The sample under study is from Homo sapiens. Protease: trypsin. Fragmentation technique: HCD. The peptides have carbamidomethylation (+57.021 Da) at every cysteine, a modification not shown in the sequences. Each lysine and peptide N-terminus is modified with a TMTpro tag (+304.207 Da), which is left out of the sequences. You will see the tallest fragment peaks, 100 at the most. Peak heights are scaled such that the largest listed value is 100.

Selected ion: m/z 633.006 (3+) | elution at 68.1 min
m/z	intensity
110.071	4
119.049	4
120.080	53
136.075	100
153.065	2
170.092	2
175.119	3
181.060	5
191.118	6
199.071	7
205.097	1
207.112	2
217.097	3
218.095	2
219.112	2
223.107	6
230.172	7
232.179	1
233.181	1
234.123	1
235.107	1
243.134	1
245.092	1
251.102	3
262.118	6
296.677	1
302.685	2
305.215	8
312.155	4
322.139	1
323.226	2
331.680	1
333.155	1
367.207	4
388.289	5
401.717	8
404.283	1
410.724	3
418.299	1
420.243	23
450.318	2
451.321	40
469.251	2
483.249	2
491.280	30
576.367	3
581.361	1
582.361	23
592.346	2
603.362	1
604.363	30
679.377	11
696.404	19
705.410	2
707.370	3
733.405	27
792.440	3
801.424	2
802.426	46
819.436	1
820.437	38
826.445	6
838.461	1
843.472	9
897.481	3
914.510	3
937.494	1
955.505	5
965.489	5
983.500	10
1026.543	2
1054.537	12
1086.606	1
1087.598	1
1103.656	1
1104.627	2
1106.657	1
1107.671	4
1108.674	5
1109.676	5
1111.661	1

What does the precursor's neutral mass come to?
1895.996 Da, found by subtracting 1.00728 from the m/z and multiplying the difference by 3.

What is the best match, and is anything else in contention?
N(deam)ALESYAFNMK (0.99)

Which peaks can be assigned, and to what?
immonium F = 120.080; immonium Y = 136.075; int(AF-CO) = 191.118; int(YA-CO) = 207.112; int(AF) = 219.112; int(SY-CO) = 223.107; int(FN-CO) = 234.123; int(YA) = 235.107; int(LE) = 243.134; int(SY) = 251.102; int(FN) = 262.118; tag ion = 305.215; int(SYA) = 322.139; int(AFN) = 333.155; b1 = 420.243; y1 = 451.321; b2 = 491.280; a3 = 576.367; y2 = 582.361; b3 = 604.363; y3-NH3 = 679.377; y3 = 696.404; a4 = 705.410; b4 = 733.405; a5 = 792.440; b5-H2O = 802.426; b5 = 820.437; y4-NH3 = 826.445; y4 = 843.472; y5-NH3 = 897.481; y5 = 914.510; a6 = 955.505; b6-H2O = 965.489; b6 = 983.500; a7 = 1026.543; b7 = 1054.537

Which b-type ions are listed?
b1, b2, b3, b4, b5, b6 and b7.

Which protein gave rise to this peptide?
Heat shock 70 kDa protein 1-like (HSPA1L, P34931), residues 542 to 552; it is shared, with other genes numbering 1.